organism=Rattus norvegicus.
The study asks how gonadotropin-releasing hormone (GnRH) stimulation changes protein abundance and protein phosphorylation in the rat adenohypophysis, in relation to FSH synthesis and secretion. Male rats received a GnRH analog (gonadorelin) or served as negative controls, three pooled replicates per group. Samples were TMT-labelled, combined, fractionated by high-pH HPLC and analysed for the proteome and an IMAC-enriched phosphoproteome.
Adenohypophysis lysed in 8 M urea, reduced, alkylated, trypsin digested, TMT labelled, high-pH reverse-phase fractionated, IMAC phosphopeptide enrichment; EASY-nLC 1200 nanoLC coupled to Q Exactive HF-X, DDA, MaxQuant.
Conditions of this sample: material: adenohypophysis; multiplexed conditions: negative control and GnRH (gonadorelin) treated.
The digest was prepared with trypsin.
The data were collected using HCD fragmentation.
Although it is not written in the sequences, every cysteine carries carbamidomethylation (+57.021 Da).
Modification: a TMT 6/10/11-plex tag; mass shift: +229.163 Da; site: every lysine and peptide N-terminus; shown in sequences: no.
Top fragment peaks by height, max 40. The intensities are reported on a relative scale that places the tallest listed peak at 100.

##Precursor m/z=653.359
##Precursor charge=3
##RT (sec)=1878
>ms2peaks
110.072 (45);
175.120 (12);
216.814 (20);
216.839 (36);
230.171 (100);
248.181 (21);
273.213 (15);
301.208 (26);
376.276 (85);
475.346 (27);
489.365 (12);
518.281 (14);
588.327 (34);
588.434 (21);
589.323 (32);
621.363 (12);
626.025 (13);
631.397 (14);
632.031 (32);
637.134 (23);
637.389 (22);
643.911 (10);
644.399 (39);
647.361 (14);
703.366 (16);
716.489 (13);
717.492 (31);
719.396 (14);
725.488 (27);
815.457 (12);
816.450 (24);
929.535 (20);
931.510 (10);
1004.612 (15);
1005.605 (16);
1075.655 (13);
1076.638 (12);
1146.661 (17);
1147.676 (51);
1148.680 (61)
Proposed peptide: FLGGDM(+15.99)EHTHLVK - 0.90
Modifications: oxidation on M6
Chemical formula: C82[13C]8H142N20[15N]2O24S
Matched intensity: 35%
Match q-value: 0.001
Observed mass: 1957.055 Da
Order not fixed by the main ion series: F1-D5, M6-T9
Interpreted peaks:
110.072	immonium H
230.171	intact tag
376.276	y1
475.346	y2
588.434	y3
632.031	parent-CH4SO+++
647.361	parent-H2O+++
719.396	b5
725.488	y4